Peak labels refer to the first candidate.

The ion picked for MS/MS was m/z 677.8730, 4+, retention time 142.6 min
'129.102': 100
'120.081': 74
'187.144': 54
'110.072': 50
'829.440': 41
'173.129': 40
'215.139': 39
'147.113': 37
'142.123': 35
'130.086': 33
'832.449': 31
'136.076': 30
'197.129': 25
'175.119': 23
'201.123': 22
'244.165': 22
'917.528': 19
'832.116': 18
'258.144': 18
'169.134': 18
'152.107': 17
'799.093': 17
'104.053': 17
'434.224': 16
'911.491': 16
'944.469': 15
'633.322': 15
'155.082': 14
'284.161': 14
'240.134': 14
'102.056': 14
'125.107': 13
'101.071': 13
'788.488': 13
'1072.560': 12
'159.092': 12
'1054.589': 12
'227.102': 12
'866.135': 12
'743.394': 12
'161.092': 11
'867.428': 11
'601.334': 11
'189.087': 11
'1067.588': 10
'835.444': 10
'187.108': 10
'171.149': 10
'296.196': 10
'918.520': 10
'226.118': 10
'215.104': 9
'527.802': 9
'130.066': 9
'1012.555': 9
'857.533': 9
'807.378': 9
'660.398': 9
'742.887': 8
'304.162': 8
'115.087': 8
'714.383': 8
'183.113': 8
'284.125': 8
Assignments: 102.056 -> imm. E, 110.072 -> imm. H, 120.081 -> imm. F, 129.102 -> y1-H2O, 130.066 -> y2-NH3(2+), 130.086 -> y1-NH3, 147.113 -> y1, 155.082 -> int. GP, 173.129 -> int. TV-CO, 183.113 -> int. TV-H2O, 187.108 -> int. VD-CO, 187.144 -> a2, 197.129 -> b2-H2O, 201.123 -> int. TV, 215.104 -> int. VD, 215.139 -> b2, 227.102 -> int. PE, 258.144 -> y2-H2O, 284.125 -> int. GPE, 296.196 -> b3-H2O, 434.224 -> y4, 527.802 -> y9(2+), 601.334 -> y10(2+), 660.398 -> y6, 714.383 -> y12(2+), 742.887 -> y13(2+), 743.394 -> y13(2+) iso1, 788.488 -> y7, 799.093 -> y22(3+), 832.116 -> y23(3+), 832.449 -> y23(3+) iso1, 917.528 -> y8, 1012.555 -> b10, 1054.589 -> y9, 1067.588 -> y20-NH3(2+)
First choice: LTVDEAVRAGLVGPEFHEKLLSAEK
Chance of being right: 0.99
Competing matches: none
Mods: none; Elemental formula: C121H198N32O38; Calculated monoisotopic mass: 2707.4545 Da; Source protein: Plectin (PLEC, Q15149); Protein positions: 3213-3237; Species: Homo sapiens; Precursor neutral mass: 2707.463 Da; Residues the ladder does not order: L1-T2, D4-G10, L11-V12, P14-E15, S22-E24

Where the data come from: The sample derives from Homo sapiens. The sample: material: peripheral blood mononuclear cells; treatment: inflammatory stimulation plus dexamethasone; extract: nuclear proteins; method: Q Exactive LC-MS/MS. Digestion enzyme: trypsin. The experiment used HCD for fragmentation.